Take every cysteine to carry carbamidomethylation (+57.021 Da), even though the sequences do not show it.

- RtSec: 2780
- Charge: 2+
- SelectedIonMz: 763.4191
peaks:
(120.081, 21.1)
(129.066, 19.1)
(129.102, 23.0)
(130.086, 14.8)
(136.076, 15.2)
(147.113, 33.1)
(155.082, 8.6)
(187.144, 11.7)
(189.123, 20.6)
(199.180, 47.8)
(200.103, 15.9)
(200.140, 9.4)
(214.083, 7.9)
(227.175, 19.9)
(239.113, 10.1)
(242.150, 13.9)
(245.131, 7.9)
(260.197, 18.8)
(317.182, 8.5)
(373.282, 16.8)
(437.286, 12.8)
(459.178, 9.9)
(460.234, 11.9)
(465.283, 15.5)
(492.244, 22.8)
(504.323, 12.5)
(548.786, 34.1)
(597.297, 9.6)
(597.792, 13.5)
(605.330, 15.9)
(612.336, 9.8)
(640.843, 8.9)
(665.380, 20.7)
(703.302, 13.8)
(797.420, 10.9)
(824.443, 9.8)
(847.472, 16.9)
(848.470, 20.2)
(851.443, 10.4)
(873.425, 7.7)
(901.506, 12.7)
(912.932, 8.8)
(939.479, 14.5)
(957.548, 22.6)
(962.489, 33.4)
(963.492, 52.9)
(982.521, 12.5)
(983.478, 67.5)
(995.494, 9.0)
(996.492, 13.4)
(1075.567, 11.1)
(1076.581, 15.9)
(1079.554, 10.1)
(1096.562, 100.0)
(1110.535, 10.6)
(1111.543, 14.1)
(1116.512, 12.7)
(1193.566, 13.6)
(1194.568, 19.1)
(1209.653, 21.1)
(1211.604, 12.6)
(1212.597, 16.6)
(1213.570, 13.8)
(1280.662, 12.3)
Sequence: KGDPTINAGELLAGAV
Estimated confidence: 90%
PTMs: none
Monoisotopic mass: 1524.8148 Da
Precursor mass error: +5.8 ppm
Matched intensity: 30%
Bonds covered: 7 of 15
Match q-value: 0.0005
Interpreted peaks:
y2	189.12
internal-AGA	200.10
internal-LAG	242.15
y4	317.18
b10^2	492.24
b11^2	548.79
b12^2	605.33
b6	612.34
b13^2	640.84
b8	797.42
b10	983.48
b11	1096.56
b12	1209.65

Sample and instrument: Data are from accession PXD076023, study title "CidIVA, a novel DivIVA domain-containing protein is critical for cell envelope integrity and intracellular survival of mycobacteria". The study examines the function of DivIVA-domain proteins of Mycobacterium smegmatis, here the interaction partners of Msm5083 in lipid biogenesis. Anti-FLAG immunoprecipitates from a strain expressing 3XFLAG-tagged Msm5083 and from a control strain carrying the empty 3XFLAG vector, both grown 12 h, were compared in four biological replicates each. Proteins were digested with trypsin. Fragmentation: HCD; instrument: orbitrap.